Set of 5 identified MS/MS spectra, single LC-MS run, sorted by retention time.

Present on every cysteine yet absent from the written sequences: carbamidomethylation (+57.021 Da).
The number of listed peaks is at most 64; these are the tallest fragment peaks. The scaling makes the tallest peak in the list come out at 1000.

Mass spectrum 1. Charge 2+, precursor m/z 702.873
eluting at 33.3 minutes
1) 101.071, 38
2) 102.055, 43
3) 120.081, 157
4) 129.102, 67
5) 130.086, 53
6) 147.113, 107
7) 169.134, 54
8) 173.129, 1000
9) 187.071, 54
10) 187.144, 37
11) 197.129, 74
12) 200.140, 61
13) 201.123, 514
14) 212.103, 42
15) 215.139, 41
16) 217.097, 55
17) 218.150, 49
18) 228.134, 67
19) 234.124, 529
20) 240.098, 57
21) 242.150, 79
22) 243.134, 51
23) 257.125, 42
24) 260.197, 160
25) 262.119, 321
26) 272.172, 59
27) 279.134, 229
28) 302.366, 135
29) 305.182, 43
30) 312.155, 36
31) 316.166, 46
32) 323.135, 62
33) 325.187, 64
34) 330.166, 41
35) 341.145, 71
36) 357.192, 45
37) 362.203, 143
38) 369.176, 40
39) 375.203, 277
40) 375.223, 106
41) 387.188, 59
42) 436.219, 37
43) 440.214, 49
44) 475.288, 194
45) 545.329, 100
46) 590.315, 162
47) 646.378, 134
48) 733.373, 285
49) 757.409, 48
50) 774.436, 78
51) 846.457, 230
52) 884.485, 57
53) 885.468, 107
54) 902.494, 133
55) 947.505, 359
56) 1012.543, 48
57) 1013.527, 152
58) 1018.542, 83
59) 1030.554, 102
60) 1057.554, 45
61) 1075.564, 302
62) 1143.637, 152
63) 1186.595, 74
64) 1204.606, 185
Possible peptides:
- SLEGATLE(me)DLGSAK - 90%
Elemental formula: C59H101N15O24; Order not shown by the fragments: S1-L2
Assignments:
1) 101.071, 38 (none)
2) 102.055, 43 (E immonium)
3) 120.081, 157 (none)
4) 129.102, 67 (y1-H2O)
5) 130.086, 53 (y1-NH3)
6) 147.113, 107 (y1)
7) 169.134, 54 (none)
8) 173.129, 1000 (a2)
9) 187.071, 54 (internal EG)
10) 187.144, 37 (internal TL-CO)
11) 197.129, 74 (internal TL-H2O)
12) 200.140, 61 (y2-H2O)
13) 201.123, 514 (b2)
14) 212.103, 42 (none)
15) 215.139, 41 (internal TL)
16) 217.097, 55 (none)
17) 218.150, 49 (y2)
18) 228.134, 67 (none)
19) 234.124, 529 (none)
20) 240.098, 57 (none)
21) 242.150, 79 (none)
22) 243.134, 51 (internal LE)
23) 257.125, 42 (none)
24) 260.197, 160 (none)
25) 262.119, 321 (none)
26) 272.172, 59 (none)
27) 279.134, 229 (none)
28) 302.366, 135 (none)
29) 305.182, 43 (y3)
30) 312.155, 36 (b3-H2O)
31) 316.166, 46 (none)
32) 323.135, 62 (none)
33) 325.187, 64 (none)
34) 330.166, 41 (b3)
35) 341.145, 71 (none)
36) 357.192, 45 (none)
37) 362.203, 143 (y4)
38) 369.176, 40 (b4-H2O)
39) 375.203, 277 (none)
40) 375.223, 106 (none)
41) 387.188, 59 (b4)
42) 436.219, 37 (none)
43) 440.214, 49 (b5-H2O)
44) 475.288, 194 (y5)
45) 545.329, 100 (none)
46) 590.315, 162 (y6)
47) 646.378, 134 (none)
48) 733.373, 285 (y7)
49) 757.409, 48 (none)
50) 774.436, 78 (none)
51) 846.457, 230 (y8)
52) 884.485, 57 (none)
53) 885.468, 107 (none)
54) 902.494, 133 (none)
55) 947.505, 359 (y9)
56) 1012.543, 48 (none)
57) 1013.527, 152 (none)
58) 1018.542, 83 (y10)
59) 1030.554, 102 (none)
60) 1057.554, 45 (y11-H2O)
61) 1075.564, 302 (y11)
62) 1143.637, 152 (none)
63) 1186.595, 74 (y12-H2O)
64) 1204.606, 185 (y12)

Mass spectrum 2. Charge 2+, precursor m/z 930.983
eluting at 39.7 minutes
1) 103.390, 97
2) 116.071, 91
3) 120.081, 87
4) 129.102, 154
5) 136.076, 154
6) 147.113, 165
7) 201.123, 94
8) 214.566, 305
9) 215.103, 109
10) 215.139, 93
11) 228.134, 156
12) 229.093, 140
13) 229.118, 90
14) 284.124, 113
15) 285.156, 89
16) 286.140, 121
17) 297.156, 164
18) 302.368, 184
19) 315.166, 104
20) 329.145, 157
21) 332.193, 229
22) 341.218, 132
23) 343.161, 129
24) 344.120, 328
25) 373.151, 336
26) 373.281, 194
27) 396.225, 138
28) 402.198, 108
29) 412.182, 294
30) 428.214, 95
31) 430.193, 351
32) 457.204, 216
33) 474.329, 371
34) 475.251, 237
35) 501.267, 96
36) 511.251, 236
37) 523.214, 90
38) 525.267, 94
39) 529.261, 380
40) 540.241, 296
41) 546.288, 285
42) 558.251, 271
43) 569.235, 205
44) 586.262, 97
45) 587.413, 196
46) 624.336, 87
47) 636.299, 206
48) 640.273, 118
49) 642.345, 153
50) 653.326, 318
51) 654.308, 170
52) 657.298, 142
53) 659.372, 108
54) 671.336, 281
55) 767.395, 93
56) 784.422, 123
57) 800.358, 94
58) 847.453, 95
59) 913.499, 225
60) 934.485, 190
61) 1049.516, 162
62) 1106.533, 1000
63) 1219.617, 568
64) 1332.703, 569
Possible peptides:
- DSVGAVILGDSSTLAE(me)GQK - 90%
Elemental formula: C78H133N21O31; Order not shown by the fragments: D1-A5, S12-T13, G17-Q18
Assignments:
1) 103.390, 97 (none)
2) 116.071, 91 (none)
3) 120.081, 87 (none)
4) 129.102, 154 (y1-H2O)
5) 136.076, 154 (none)
6) 147.113, 165 (y1)
7) 201.123, 94 (none)
8) 214.566, 305 (none)
9) 215.103, 109 (internal AE(me))
10) 215.139, 93 (internal TL)
11) 228.134, 156 (internal VGA)
12) 229.093, 140 (none)
13) 229.118, 90 (none)
14) 284.124, 113 (b3-H2O)
15) 285.156, 89 (none)
16) 286.140, 121 (internal LGD)
17) 297.156, 164 (none)
18) 302.368, 184 (none)
19) 315.166, 104 (y3-NH3)
20) 329.145, 157 (internal E(me)GQ)
21) 332.193, 229 (y3)
22) 341.218, 132 (internal GAVI)
23) 343.161, 129 (none)
24) 344.120, 328 (none)
25) 373.151, 336 (none)
26) 373.281, 194 (none)
27) 396.225, 138 (none)
28) 402.198, 108 (a5)
29) 412.182, 294 (b5-H2O)
30) 428.214, 95 (none)
31) 430.193, 351 (b5)
32) 457.204, 216 (none)
33) 474.329, 371 (none)
34) 475.251, 237 (y4)
35) 501.267, 96 (a6)
36) 511.251, 236 (b6-H2O)
37) 523.214, 90 (none)
38) 525.267, 94 (none)
39) 529.261, 380 (b6)
40) 540.241, 296 (none)
41) 546.288, 285 (y5)
42) 558.251, 271 (none)
43) 569.235, 205 (none)
44) 586.262, 97 (none)
45) 587.413, 196 (none)
46) 624.336, 87 (b7-H2O)
47) 636.299, 206 (none)
48) 640.273, 118 (none)
49) 642.345, 153 (b7)
50) 653.326, 318 (none)
51) 654.308, 170 (none)
52) 657.298, 142 (none)
53) 659.372, 108 (y6)
54) 671.336, 281 (none)
55) 767.395, 93 (none)
56) 784.422, 123 (none)
57) 800.358, 94 (none)
58) 847.453, 95 (y8)
59) 913.499, 225 (none)
60) 934.485, 190 (y9)
61) 1049.516, 162 (y10)
62) 1106.533, 1000 (y11)
63) 1219.617, 568 (y12)
64) 1332.703, 569 (y13)

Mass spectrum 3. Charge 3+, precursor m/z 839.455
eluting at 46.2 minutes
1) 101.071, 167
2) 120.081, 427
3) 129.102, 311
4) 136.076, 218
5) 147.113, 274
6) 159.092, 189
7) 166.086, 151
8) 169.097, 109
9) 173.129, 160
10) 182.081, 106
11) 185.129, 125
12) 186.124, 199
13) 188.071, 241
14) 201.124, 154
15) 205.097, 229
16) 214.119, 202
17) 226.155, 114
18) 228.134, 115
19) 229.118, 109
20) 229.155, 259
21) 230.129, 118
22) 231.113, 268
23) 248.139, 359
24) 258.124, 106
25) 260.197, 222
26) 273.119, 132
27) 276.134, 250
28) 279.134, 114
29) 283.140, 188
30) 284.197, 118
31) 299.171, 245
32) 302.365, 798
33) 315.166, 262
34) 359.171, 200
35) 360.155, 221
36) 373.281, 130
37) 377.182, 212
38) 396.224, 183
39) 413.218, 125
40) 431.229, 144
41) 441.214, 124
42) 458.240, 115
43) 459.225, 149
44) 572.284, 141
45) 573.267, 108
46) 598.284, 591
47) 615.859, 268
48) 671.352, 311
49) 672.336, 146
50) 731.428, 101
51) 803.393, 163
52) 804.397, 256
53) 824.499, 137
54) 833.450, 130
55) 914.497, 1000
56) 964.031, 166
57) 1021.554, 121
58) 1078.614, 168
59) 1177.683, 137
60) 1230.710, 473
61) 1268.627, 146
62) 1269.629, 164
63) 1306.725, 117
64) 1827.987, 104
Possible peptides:
- QFTVNVPGQLSDPKEFENIIIK - 90%
Elemental formula: C115H182N28O35; Peptide ends: one end was not made by the enzyme; Order not shown by the fragments: Q1-F2, V4-N5, P7-D12, P13-I19
Assignments:
1) 101.071, 167 (a1)
2) 120.081, 427 (F immonium)
3) 129.102, 311 (y1-H2O)
4) 136.076, 218 (none)
5) 147.113, 274 (y1)
6) 159.092, 189 (none)
7) 166.086, 151 (none)
8) 169.097, 109 (none)
9) 173.129, 160 (internal TV-CO)
10) 182.081, 106 (none)
11) 185.129, 125 (none)
12) 186.124, 199 (internal VN-CO)
13) 188.071, 241 (none)
14) 201.124, 154 (internal TV)
15) 205.097, 229 (none)
16) 214.119, 202 (internal VN)
17) 226.155, 114 (internal PK)
18) 228.134, 115 (internal NI)
19) 229.118, 109 (none)
20) 229.155, 259 (none)
21) 230.129, 118 (none)
22) 231.113, 268 (none)
23) 248.139, 359 (a2)
24) 258.124, 106 (b2-H2O)
25) 260.197, 222 (y2)
26) 273.119, 132 (none)
27) 276.134, 250 (b2)
28) 279.134, 114 (none)
29) 283.140, 188 (internal PGQ)
30) 284.197, 118 (none)
31) 299.171, 245 (internal GQL)
32) 302.365, 798 (none)
33) 315.166, 262 (internal TVN)
34) 359.171, 200 (b3-H2O)
35) 360.155, 221 (b3-NH3)
36) 373.281, 130 (y3)
37) 377.182, 212 (b3)
38) 396.224, 183 (internal PGQL)
39) 413.218, 125 (none)
40) 431.229, 144 (none)
41) 441.214, 124 (none)
42) 458.240, 115 (b4-H2O)
43) 459.225, 149 (b4-NH3)
44) 572.284, 141 (b5-H2O)
45) 573.267, 108 (b5-NH3)
46) 598.284, 591 (internal PGQLSD)
47) 615.859, 268 (y10^2)
48) 671.352, 311 (b6-H2O)
49) 672.336, 146 (b6-NH3)
50) 731.428, 101 (none)
51) 803.393, 163 (none)
52) 804.397, 256 (none)
53) 824.499, 137 (none)
54) 833.450, 130 (precursor-H2O^3)
55) 914.497, 1000 (y16^2)
56) 964.031, 166 (y17^2)
57) 1021.554, 121 (none)
58) 1078.614, 168 (none)
59) 1177.683, 137 (none)
60) 1230.710, 473 (y10)
61) 1268.627, 146 (b12-H2O)
62) 1269.629, 164 (b12-H2O M+1)
63) 1306.725, 117 (none)
64) 1827.987, 104 (y16)

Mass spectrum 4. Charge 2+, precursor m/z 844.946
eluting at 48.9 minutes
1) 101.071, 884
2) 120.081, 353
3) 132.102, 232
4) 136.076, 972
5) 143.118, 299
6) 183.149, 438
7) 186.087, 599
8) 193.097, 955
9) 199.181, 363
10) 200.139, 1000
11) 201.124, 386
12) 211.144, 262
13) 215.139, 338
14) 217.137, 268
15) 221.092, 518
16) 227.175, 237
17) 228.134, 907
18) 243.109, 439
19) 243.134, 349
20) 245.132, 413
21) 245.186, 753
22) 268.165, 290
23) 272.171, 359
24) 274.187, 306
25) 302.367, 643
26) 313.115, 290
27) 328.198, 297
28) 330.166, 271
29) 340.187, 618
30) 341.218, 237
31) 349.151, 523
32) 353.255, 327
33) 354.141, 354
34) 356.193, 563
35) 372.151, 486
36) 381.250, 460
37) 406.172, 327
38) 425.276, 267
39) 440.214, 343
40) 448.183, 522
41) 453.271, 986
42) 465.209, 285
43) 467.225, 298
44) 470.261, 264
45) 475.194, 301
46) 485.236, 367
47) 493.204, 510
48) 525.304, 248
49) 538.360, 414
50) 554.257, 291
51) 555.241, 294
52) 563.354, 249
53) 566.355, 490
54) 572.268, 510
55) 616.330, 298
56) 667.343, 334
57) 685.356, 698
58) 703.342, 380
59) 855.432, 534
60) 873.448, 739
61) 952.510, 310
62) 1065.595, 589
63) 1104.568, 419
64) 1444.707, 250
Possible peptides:
- GYQGSPIGITVEGANIL - 99%
Elemental formula: C75H121N19O25; Peptide ends: one end was not made by the enzyme; Order not shown by the fragments: G1-Y2, P6-I7, G8-I9, T10-V11, E12-N15
Assignments:
1) 101.071, 884 (Q immonium)
2) 120.081, 353 (none)
3) 132.102, 232 (y1)
4) 136.076, 972 (Y immonium)
5) 143.118, 299 (none)
6) 183.149, 438 (none)
7) 186.087, 599 (none)
8) 193.097, 955 (a2)
9) 199.181, 363 (none)
10) 200.139, 1000 (none)
11) 201.124, 386 (none)
12) 211.144, 262 (none)
13) 215.139, 338 (none)
14) 217.137, 268 (none)
15) 221.092, 518 (b2)
16) 227.175, 237 (y2-H2O)
17) 228.134, 907 (none)
18) 243.109, 439 (internal GAN)
19) 243.134, 349 (none)
20) 245.132, 413 (none)
21) 245.186, 753 (y2)
22) 268.165, 290 (internal PIG)
23) 272.171, 359 (none)
24) 274.187, 306 (none)
25) 302.367, 643 (none)
26) 313.115, 290 (none)
27) 328.198, 297 (none)
28) 330.166, 271 (internal TVE)
29) 340.187, 618 (none)
30) 341.218, 237 (y3-H2O)
31) 349.151, 523 (b3)
32) 353.255, 327 (none)
33) 354.141, 354 (none)
34) 356.193, 563 (internal GANI)
35) 372.151, 486 (internal EGAN)
36) 381.250, 460 (internal PIGI)
37) 406.172, 327 (b4)
38) 425.276, 267 (none)
39) 440.214, 343 (none)
40) 448.183, 522 (none)
41) 453.271, 986 (none)
42) 465.209, 285 (a5)
43) 467.225, 298 (none)
44) 470.261, 264 (y5-NH3)
45) 475.194, 301 (b5-H2O)
46) 485.236, 367 (none)
47) 493.204, 510 (b5)
48) 525.304, 248 (none)
49) 538.360, 414 (none)
50) 554.257, 291 (none)
51) 555.241, 294 (none)
52) 563.354, 249 (none)
53) 566.355, 490 (none)
54) 572.268, 510 (none)
55) 616.330, 298 (y6)
56) 667.343, 334 (none)
57) 685.356, 698 (none)
58) 703.342, 380 (b7)
59) 855.432, 534 (b9-H2O)
60) 873.448, 739 (b9)
61) 952.510, 310 (none)
62) 1065.595, 589 (none)
63) 1104.568, 419 (none)
64) 1444.707, 250 (b15)

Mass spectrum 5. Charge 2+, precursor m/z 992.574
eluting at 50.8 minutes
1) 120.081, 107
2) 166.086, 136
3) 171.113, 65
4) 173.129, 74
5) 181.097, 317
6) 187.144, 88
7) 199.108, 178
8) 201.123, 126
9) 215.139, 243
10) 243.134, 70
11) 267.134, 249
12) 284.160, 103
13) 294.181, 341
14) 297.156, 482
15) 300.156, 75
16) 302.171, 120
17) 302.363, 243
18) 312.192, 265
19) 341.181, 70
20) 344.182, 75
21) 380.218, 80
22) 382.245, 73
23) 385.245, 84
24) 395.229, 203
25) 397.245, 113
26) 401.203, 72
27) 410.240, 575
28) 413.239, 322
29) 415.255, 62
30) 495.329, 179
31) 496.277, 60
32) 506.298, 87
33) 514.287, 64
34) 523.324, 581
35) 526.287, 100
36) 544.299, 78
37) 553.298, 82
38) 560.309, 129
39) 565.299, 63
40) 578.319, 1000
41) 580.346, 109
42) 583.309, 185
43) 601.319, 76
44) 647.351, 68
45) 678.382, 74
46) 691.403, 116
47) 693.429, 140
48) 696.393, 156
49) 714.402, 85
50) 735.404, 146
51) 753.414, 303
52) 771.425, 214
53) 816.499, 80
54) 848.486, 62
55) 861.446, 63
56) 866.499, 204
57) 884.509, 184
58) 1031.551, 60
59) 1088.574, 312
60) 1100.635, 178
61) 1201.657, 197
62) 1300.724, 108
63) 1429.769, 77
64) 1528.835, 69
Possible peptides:
- TVTLEGIGIPAQLLPTLTF - 99%
Elemental formula: C93H154N20O27; Peptide ends: one end was not made by the enzyme; Order not shown by the fragments: T1-V2, P10-L13, P15-T16
Assignments:
1) 120.081, 107 (F immonium)
2) 166.086, 136 (y1)
3) 171.113, 65 (none)
4) 173.129, 74 (a2)
5) 181.097, 317 (none)
6) 187.144, 88 (none)
7) 199.108, 178 (none)
8) 201.123, 126 (b2)
9) 215.139, 243 (none)
10) 243.134, 70 (none)
11) 267.134, 249 (y2)
12) 284.160, 103 (b3-H2O)
13) 294.181, 341 (internal LPT-H2O)
14) 297.156, 482 (internal PAQ)
15) 300.156, 75 (internal LEG)
16) 302.171, 120 (b3)
17) 302.363, 243 (none)
18) 312.192, 265 (internal LPT)
19) 341.181, 70 (none)
20) 344.182, 75 (internal TLE)
21) 380.218, 80 (y3)
22) 382.245, 73 (none)
23) 385.245, 84 (none)
24) 395.229, 203 (none)
25) 397.245, 113 (b4-H2O)
26) 401.203, 72 (internal TLEG)
27) 410.240, 575 (internal IPAQ)
28) 413.239, 322 (internal LEGI)
29) 415.255, 62 (b4)
30) 495.329, 179 (none)
31) 496.277, 60 (none)
32) 506.298, 87 (none)
33) 514.287, 64 (none)
34) 523.324, 581 (internal PAQLL)
35) 526.287, 100 (b5-H2O)
36) 544.299, 78 (b5)
37) 553.298, 82 (none)
38) 560.309, 129 (y5-H2O)
39) 565.299, 63 (none)
40) 578.319, 1000 (y5)
41) 580.346, 109 (none)
42) 583.309, 185 (b6-H2O)
43) 601.319, 76 (b6)
44) 647.351, 68 (none)
45) 678.382, 74 (none)
46) 691.403, 116 (y6)
47) 693.429, 140 (none)
48) 696.393, 156 (b7-H2O)
49) 714.402, 85 (b7)
50) 735.404, 146 (none)
51) 753.414, 303 (b8-H2O)
52) 771.425, 214 (b8)
53) 816.499, 80 (none)
54) 848.486, 62 (none)
55) 861.446, 63 (none)
56) 866.499, 204 (b9-H2O)
57) 884.509, 184 (b9)
58) 1031.551, 60 (none)
59) 1088.574, 312 (none)
60) 1100.635, 178 (y10)
61) 1201.657, 197 (none)
62) 1300.724, 108 (none)
63) 1429.769, 77 (none)
64) 1528.835, 69 (none)

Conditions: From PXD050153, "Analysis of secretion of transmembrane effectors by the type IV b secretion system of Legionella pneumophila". Sample from Legionella pneumophila. Proteins were cut into peptides with trypsin. The peptide ions were fragmented by HCD; the mass spectrometer was Q Exactive.